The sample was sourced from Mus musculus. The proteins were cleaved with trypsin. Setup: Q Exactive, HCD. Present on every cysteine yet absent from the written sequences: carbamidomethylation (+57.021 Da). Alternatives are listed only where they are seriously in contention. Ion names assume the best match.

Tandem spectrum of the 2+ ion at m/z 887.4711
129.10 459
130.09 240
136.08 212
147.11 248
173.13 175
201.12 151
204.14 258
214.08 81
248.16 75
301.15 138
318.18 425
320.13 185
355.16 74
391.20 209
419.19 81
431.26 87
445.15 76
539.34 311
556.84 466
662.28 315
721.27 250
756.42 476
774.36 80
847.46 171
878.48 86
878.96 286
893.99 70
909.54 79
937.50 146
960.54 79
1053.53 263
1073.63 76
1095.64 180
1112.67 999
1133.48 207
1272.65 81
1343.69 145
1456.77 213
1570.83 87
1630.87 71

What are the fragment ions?
147.11 → y(1)
204.14 → y(2)
318.18 → y(3)
431.26 → y(4)
1112.67 → y(10)
556.84 → y(10)++
756.42 → y(14)++
320.13 → b(3)
419.19 → b(4)
662.28 → b(6)
1272.65 → b(11)
1343.69 → b(12)
1456.77 → b(13)
1570.83 → b(14)
129.10 → y(1)-H2O
130.09 → y(1)-NH3
301.15 → y(3)-NH3
1095.64 → y(10)-NH3
391.20 → a(4)
878.48 → prec-H2O++
878.96 → prec-NH3++

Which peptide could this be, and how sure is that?
FDGVQDPRILMAINGK - 0.99

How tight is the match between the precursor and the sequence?
Theoretical m/z 887.4694; mass error +1.9 ppm.

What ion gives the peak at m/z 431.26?
It is y(4) at m/z 431.26: the last 4 residues (INGK), charge 1+.

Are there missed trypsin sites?
The number of missed sites is 1: after R8.

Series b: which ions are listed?
b3, b4, b6, b11, b12, b13 and b14.